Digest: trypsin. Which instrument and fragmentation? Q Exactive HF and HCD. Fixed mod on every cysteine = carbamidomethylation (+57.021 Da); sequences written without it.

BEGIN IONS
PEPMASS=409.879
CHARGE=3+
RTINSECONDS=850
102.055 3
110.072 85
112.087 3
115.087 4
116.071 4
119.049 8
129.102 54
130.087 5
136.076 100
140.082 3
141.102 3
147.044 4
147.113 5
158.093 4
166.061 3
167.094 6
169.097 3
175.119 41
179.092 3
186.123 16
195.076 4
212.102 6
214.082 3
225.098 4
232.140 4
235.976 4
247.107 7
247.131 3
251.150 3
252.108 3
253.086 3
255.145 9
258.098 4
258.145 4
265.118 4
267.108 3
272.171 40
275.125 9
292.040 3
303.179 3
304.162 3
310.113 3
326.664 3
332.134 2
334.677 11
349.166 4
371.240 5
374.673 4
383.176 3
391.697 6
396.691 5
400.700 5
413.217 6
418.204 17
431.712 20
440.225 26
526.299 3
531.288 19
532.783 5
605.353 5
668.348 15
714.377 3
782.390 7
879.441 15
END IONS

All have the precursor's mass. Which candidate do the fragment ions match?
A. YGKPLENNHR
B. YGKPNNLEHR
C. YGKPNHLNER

Candidate C: YGKPNHLNER. b and y ions with a match: 6 for A, 8 for B and 11 for C.

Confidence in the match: 99%
Peak assignments: [(136.076, "Y immonium"), (110.072, "H immonium"), (175.119, "y1"), (440.225, "y7++"), (431.712, "y7-NH3++"), (531.288, "y4"), (418.204, "y3"), (186.123, "internal GK"), (879.441, "y7"), (668.348, "y5"), (334.677, "y5++"), (782.390, "y6"), (212.102, "internal PN"), (391.697, "y6++"), (532.783, "y9++"), (158.093, "y1-NH3"), (304.162, "y2"), (112.087, "R-NH3 immonium"), (251.150, "internal HL"), (102.055, "E immonium"), (252.108, "internal NH")]